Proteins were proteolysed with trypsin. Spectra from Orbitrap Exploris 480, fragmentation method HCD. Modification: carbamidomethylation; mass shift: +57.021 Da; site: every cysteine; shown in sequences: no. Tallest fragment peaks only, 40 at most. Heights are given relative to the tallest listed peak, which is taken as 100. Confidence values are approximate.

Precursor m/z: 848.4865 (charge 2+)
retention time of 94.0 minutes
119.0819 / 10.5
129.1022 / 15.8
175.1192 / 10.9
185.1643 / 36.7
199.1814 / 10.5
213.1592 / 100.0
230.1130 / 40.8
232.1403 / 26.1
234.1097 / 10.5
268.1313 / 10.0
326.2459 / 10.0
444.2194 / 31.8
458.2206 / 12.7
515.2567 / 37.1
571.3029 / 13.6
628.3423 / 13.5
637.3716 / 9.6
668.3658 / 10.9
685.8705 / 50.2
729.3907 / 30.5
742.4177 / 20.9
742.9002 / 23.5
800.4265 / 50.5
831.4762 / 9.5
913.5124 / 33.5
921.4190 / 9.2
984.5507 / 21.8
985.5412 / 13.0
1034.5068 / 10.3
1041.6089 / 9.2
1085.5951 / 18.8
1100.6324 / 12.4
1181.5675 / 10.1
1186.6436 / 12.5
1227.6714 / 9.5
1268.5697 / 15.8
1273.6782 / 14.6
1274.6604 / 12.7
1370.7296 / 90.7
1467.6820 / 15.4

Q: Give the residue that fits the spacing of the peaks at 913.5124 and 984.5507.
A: The gap amounts to 71.0383; the matching residue is alanine (A) at residue mass 71.0371.

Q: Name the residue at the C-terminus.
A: Arginine, written R.

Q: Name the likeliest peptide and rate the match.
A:
* VLLPSTTALATLAPDGR (prob. 99%)

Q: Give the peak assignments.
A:
y1	175.1192
y2	232.1403
y4	444.2194
y5	515.2567
y6	628.3423
y7	729.3907
y8	800.4265
y9	913.5124
y10	984.5507
y11	1085.5951
y12	1186.6436
y13	1273.6782
y14	1370.7296
y14²⁺	685.8705
y15²⁺	742.4177
b2	213.1592
b3	326.2459
a2	185.1643